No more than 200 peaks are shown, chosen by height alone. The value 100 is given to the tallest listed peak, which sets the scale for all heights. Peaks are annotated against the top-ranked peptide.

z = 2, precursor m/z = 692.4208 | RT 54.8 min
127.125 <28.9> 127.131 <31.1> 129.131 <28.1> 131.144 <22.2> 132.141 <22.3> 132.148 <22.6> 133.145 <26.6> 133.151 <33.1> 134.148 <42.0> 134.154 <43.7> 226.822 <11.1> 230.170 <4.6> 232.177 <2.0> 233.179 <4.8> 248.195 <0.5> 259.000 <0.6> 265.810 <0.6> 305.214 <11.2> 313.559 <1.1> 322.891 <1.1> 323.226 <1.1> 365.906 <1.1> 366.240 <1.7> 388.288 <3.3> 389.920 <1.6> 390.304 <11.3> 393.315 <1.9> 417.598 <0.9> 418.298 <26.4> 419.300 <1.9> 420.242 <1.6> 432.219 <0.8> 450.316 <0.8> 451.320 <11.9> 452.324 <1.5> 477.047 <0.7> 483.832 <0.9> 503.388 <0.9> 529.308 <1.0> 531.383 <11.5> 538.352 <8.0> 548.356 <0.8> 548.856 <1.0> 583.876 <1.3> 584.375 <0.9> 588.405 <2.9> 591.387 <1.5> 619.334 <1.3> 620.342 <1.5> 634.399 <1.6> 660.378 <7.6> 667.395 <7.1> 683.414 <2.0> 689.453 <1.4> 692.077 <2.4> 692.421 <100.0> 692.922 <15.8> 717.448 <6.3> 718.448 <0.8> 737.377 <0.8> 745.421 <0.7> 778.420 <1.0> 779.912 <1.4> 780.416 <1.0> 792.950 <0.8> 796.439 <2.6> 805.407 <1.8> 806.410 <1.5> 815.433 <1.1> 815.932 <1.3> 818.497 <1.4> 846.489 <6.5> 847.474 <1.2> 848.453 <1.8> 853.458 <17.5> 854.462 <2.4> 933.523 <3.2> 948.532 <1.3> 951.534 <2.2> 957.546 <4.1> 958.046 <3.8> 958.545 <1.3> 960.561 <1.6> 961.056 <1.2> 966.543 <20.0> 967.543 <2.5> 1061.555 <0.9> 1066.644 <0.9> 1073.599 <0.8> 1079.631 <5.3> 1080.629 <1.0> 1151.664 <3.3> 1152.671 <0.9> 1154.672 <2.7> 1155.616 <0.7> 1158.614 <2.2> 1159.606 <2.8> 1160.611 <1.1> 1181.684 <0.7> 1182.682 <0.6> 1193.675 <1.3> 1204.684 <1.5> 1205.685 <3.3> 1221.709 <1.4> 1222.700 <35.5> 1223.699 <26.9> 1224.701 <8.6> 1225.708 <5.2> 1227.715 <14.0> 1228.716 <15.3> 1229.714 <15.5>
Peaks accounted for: precursor^2 (692.421), tag reporter (134.154), tag reporter (134.148), tag reporter (133.151), tag reporter (127.131), tag reporter (127.125), tag reporter (129.131), tag reporter (133.145), b1 (418.298), tag reporter (132.148), tag reporter (132.141), tag reporter (131.144), y6 (966.543), y5 (853.458), precursor^2 M+1 (692.922), y1 (451.320), b2 (531.383), a1 (390.304), tag ion (305.214), y2 (538.352), y3 (667.395), b5 (846.489), b4 (717.448), b6 (933.523), b3 (588.405), y4 (796.439), y6 M+1 (967.543), y5 M+1 (854.462), precursor-H2O^2 (683.414), b1 M+1 (419.300), y1 M+1 (452.324), a5 (818.497), a4 (689.453), y6-H2O (948.532), y4-H2O (778.420), a2 (503.388), b4 M+1 (718.448)
Likeliest peptide: (tmtpro)-IIGEESK(tmtpro) (firm)
Modified residues: a TMTpro tag on the N-terminus and a TMTpro tag on K7; Formula: C49[13C]14H108N10[15N]4O19; Monoisotopic mass: 1382.8266 Da; Precursor mass error: +0.3 ppm; Bond coverage: 6 of 6; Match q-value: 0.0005; Neutral mass: 1382.827 Da; Order not shown by the fragments: none

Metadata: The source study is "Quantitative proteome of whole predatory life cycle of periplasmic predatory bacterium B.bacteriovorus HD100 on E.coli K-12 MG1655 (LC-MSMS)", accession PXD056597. Sample: Bdellovibrio bacteriovorus HD100. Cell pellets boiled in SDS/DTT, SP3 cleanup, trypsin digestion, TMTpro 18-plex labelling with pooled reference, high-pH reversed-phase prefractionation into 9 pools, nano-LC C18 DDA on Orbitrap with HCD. Proteins were cut into peptides with trypsin. Instrument used: Orbitrap Fusion Lumos.